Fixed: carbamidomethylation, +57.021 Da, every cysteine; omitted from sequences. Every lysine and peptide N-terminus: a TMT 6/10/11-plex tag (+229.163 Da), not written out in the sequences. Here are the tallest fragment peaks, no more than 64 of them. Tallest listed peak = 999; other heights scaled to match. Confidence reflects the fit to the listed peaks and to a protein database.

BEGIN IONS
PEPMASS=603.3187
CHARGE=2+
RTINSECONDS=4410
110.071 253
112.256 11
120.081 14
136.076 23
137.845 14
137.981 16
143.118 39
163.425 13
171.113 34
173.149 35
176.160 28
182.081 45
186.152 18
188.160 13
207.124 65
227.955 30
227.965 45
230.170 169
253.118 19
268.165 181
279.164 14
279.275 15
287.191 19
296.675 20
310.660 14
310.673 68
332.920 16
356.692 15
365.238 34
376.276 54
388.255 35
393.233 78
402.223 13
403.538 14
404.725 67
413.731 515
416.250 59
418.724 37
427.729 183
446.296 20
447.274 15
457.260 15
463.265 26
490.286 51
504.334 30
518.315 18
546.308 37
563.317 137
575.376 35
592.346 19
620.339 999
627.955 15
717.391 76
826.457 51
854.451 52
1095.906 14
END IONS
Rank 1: WFGPHVAY
Probability correct: 99%
Competing matches: none close
Modified residues: only the fixed ones; Theoretical neutral mass: 1204.6232 Da; Matched intensity: 57%; Bonds covered: 7 of 7; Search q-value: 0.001; Precursor neutral mass: 1204.623 Da; Termini: one end was not made by the enzyme
Ions assigned:
b3+	620.339
immonium H	110.071
b5++	427.729
intact tag	230.170
b2+	563.317
b4+	717.391
b1+	416.250
b5+	854.451
a5+	826.457
y1+	182.081
internal VA-CO	143.118
b5-H2O++	418.724
a1+	388.255
internal VA	171.113
immonium Y	136.076
y2+	253.118
a3+	592.346
immonium F	120.081

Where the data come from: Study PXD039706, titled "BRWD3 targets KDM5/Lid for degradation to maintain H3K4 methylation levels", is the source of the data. Sample source (organism): Drosophila melanogaster. Conditions of this sample: material: embryos; time: 18-24 h after egg laying; extract: anti-HA immunoprecipitation; mixed conditions: BRWD3-HA IP and Oregon-R control IP, 3 replicates each. Enzyme used for proteolysis: trypsin. Fragmentation was carried out by HCD, with Orbitrap Fusion as the instrument.